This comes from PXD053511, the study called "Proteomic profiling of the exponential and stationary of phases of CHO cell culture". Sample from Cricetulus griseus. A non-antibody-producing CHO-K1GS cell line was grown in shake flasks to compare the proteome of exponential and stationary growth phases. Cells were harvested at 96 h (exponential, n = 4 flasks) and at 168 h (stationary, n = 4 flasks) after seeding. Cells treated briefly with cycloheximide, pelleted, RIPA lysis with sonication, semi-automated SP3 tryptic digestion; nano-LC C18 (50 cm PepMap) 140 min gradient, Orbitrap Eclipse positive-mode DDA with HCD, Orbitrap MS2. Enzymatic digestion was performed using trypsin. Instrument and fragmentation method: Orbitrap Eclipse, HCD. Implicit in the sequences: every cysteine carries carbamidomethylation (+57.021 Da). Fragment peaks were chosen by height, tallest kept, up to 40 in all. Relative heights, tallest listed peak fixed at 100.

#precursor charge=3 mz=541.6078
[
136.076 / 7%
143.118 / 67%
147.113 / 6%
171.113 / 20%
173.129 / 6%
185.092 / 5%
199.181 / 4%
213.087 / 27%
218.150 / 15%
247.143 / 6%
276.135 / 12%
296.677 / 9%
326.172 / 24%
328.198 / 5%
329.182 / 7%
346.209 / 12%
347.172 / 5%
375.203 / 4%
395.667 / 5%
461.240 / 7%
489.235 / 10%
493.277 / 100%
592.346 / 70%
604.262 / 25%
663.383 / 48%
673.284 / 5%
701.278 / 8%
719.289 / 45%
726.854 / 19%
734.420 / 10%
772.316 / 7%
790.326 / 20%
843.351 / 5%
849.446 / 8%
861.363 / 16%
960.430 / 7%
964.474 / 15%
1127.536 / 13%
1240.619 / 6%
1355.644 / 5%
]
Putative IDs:
1. GIPDLYDDAAVFQAK | 99%
PTMs: none
Formula: C74H111N17O24
Monoisotopic mass: 1621.7988 Da
Explained intensity: 88%
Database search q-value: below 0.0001
Order taken from the database: G1-I2
Interpreted peaks: 147.11 y1, 218.15 y2, 346.21 y3, 493.28 y4, 247.14 y4^2, 592.35 y5, 296.68 y5^2, 663.38 y6, 734.42 y7, 849.45 y8, 964.47 y9, 1127.54 y10, 1240.62 y11, 1355.64 y12, 726.85 y13^2, 171.11 b2, 960.43 b9, 328.20 y3-H2O, 329.18 y3-NH3, 143.12 a2, 185.09 internal PD-CO, 213.09 internal PD, 276.14 internal FQ, 326.17 internal IPD, 347.17 internal FQA, 375.20 internal VFQ, 489.24 internal PDLY, 604.26 internal PDLYD, 719.29 internal PDLYDD, 136.08 imm. Y